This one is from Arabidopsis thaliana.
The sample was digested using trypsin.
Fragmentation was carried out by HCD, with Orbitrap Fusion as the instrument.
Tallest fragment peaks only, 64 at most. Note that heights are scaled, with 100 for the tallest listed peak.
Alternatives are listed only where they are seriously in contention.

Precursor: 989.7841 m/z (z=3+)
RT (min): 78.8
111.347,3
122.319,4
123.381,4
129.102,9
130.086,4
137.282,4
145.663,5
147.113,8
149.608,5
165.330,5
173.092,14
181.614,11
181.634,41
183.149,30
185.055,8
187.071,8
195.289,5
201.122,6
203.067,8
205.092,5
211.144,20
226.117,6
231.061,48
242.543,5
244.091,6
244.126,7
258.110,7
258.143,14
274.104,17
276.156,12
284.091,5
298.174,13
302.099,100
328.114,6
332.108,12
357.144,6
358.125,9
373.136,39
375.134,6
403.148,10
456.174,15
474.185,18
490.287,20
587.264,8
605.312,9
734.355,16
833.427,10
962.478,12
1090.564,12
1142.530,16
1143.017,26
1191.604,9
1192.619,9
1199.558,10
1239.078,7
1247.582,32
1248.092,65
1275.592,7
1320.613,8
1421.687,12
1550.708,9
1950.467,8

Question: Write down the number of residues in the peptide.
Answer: It has 27 residues.

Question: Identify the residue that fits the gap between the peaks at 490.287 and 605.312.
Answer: Difference 115.025, in line with aspartate (D) (residue mass 115.027).

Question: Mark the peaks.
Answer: 129.102: y1-H2O, 130.086: y1-NH3, 147.113: y1, 173.092: int(AT), 183.149: int(PL-CO), 187.071: int(DA), 201.122: int(LS), 203.067: a2, 211.144: int(PL), 231.061: b2, 244.091: int(DQ), 258.110: int(QE), 258.143: y2-H2O, 274.104: a3, 276.156: y2, 284.091: b3-H2O, 298.174: int(PLS), 302.099: b3, 373.136: b4, 456.174: b5-H2O, 474.185: b5, 490.287: y4, 587.264: int(PLSSSD), 605.312: y5, 734.355: y6, 833.427: y7, 962.478: y8, 1090.564: y9, 1142.530: y20 2+, 1191.604: y10, 1239.078: y22-NH3 2+, 1247.582: y22 2+, 1248.092: y22 2+ iso1, 1421.687: y12

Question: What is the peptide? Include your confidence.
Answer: DDAATPLSSSDQTQETETKEVEDTIEK [almost certain, 99%]